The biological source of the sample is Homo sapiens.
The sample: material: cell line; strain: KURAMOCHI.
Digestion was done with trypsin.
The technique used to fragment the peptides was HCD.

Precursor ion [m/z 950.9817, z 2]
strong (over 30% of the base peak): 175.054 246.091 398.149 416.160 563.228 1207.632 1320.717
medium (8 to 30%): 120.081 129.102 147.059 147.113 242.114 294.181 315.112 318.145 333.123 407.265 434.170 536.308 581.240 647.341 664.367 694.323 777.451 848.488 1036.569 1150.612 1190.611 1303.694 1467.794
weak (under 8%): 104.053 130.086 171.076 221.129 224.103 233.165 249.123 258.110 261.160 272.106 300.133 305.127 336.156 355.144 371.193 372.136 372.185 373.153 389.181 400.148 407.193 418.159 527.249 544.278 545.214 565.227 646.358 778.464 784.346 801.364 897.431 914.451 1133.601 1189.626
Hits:
- [+43.0058]-MASTFIGNSTAIQELFK - very strong
Theoretical neutral mass: 1899.9400 Da
Bonds covered: 15 of 16
Measured neutral mass: 1899.949 Da
Ion assignments: 104.05: imm M, 120.08: imm F, 129.10: y1-H2O, 130.09: y1-NH3, 147.06: a1, 147.11: y1, 175.05: b1, 221.13: TF-CO internal, 233.17: FI-CO internal, 246.09: b2, 249.12: TF internal, 258.11: QE internal, 261.16: FI internal, 294.18: y2, 305.13: a3, 315.11: b3-H2O, 318.15: STF-H2O internal, 333.12: b3, 336.16: STF internal, 371.19: IQE internal, 372.19: IGNS internal, 407.19: ASTF internal, 407.27: y3, 416.16: b4-H2O, 434.17: b4, 536.31: y4, 563.23: b5-H2O, 581.24: b5, 646.36: y5-H2O, 647.34: y5-NH3, 664.37: y5, 694.32: b6, 777.45: y6, 848.49: y7, 1036.57: y9, 1150.61: y10, 1189.63: y11-H2O, 1190.61: y11-NH3, 1207.63: y11, 1303.69: y12-NH3, 1320.72: y12, 1467.79: y13